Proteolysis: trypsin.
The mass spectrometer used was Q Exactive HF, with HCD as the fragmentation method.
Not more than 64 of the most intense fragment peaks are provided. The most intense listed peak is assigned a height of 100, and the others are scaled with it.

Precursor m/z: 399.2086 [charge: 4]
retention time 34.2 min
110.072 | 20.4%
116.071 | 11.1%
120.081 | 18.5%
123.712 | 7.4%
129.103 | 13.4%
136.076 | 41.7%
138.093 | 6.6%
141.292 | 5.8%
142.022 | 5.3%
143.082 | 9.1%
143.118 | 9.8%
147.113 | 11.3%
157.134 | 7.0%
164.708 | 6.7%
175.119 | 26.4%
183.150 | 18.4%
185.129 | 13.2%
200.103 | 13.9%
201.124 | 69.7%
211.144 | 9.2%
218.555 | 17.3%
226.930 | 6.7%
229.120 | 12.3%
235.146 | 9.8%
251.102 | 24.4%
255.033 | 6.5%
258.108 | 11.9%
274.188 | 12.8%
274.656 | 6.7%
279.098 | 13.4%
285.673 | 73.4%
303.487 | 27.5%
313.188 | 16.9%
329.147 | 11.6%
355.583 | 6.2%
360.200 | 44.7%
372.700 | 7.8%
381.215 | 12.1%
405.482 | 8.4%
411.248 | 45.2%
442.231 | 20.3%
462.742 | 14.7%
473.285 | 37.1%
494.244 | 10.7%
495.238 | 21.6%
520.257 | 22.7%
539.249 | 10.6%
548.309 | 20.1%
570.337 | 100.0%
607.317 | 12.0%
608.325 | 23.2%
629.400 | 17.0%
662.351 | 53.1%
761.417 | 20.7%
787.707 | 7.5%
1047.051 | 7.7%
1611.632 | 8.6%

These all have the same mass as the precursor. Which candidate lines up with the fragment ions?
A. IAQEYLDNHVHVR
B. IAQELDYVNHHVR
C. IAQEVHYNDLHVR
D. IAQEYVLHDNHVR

B = IAQELDYVNHHVR.

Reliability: very strong
Assignments: 175.119 is y1 | 274.188 is y2 | 411.248 is y3 | 548.309 is y4 | 274.656 is y4^2 | 662.351 is y5 | 761.417 is y6 | 381.215 is y6^2 | 462.742 is y7^2 | 520.257 is y8^2 | 494.244 is y12^3 | 185.129 is b2 | 313.188 is b3 | 442.231 is b4 | 372.700 is y6-NH3^2 | 157.134 is a2 | 329.147 is int(AQE) | 110.072 is H immonium | 136.076 is Y immonium